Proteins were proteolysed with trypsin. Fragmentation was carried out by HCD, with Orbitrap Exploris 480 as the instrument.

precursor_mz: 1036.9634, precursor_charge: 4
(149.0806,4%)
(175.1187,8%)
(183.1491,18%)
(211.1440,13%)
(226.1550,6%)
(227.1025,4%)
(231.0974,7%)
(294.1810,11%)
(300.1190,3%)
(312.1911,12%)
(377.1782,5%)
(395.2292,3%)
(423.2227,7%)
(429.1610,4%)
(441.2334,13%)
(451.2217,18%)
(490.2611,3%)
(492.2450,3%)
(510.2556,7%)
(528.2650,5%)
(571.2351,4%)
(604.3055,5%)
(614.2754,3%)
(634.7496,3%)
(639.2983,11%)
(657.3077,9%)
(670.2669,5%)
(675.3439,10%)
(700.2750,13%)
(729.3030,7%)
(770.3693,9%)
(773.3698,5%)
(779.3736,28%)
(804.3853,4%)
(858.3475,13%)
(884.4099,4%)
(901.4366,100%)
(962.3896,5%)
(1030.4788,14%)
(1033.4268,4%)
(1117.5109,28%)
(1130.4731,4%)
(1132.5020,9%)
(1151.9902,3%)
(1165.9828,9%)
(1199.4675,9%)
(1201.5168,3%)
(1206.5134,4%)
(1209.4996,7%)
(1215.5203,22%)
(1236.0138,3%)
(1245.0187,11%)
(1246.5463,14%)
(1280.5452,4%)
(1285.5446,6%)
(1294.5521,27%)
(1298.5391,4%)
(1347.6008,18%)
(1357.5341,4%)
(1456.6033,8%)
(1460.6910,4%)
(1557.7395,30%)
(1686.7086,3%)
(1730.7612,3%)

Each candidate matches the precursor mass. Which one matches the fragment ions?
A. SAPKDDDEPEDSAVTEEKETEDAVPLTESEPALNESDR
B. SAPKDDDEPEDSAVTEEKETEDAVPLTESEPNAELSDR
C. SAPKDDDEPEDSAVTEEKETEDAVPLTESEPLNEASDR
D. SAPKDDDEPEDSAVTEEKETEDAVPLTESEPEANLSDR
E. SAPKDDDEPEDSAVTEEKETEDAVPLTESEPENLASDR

D fits best. Matched b and y ion counts: 23 for A, 24 for B, 23 for C, 26 for D and 24 for E.

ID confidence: 99%
Marked peaks:
ion	m/z
y_1 +R	175.12
y_3 +SD	377.18
y_4 +L	490.26
y_5 +N	604.31
y_6 +A	675.34
y_7 +E	804.39
y_8 +P	901.44
y_8²⁺	451.22
y_9 +E	1030.48
y_10 +S	1117.51
y_11 +E	1246.55
y_12 +T	1347.60
y_13 +L	1460.69
y_14 +P	1557.74
y_14²⁺	779.37
b_6	614.28
b_7 +D	729.30
b_8 +E	858.35
b_11 +PED	1199.47
b_13 +SA	1357.53
b_14 +V	1456.60
b_16 +TE	1686.71
b_21²⁺	1151.99
b_22²⁺ +D	1209.50
b_23²⁺ +A	1245.02
b_24²⁺ +V	1294.55
y_8-NH3	884.41
y_14-H2O²⁺	770.37
b_12-H2O²⁺	634.75
b_13-H2O²⁺	670.27
b_23-H2O²⁺	1236.01
b_24-H2O²⁺	1285.54
PL-CO internal	183.15
PL internal	211.14
PK internal	226.16
EP internal	227.10
TE internal	231.10
PLT-H2O internal	294.18
PLT internal	312.19
PEDS internal	429.16
PLTE internal	441.23
PLTES internal	528.27
PKDDD internal	571.24
PLTESE internal	657.31
PKDDDE internal	700.28